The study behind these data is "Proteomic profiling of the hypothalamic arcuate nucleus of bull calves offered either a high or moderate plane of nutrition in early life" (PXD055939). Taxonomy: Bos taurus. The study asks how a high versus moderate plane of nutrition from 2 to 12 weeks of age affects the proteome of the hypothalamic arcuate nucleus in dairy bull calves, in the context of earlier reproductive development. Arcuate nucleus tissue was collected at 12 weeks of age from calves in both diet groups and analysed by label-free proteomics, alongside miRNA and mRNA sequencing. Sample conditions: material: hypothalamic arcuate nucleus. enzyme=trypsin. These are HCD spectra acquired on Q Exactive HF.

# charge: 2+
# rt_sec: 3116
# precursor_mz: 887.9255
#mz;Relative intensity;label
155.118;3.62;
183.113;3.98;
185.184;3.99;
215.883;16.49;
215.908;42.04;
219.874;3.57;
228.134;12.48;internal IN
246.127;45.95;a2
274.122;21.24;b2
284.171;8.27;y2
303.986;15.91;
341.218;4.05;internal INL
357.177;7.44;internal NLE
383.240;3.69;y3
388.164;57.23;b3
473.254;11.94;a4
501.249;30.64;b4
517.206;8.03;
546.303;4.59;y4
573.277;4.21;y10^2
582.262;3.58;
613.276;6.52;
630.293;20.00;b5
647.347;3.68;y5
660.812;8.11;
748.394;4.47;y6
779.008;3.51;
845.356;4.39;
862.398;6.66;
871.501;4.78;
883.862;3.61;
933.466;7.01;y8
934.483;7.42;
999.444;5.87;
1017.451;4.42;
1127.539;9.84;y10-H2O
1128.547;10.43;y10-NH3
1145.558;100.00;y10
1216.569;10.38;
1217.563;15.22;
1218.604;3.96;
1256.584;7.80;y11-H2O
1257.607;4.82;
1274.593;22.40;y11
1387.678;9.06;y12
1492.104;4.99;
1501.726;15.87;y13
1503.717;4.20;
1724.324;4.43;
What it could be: {"C(+57.02)INLEPDNATTYVHK": "99%"}
Molecular formula: C76H119N21O26S | Calculated mass: 1773.8356 Da | Mass error: +0.5 ppm | Share of listed intensity explained: 67% | Bond coverage: 10 of 14 | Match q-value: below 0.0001 | Species: Bos taurus | Precursor neutral mass: 1773.836 Da | Order taken from the database: C1-I2, P6-D7, N8-A9, H14-K15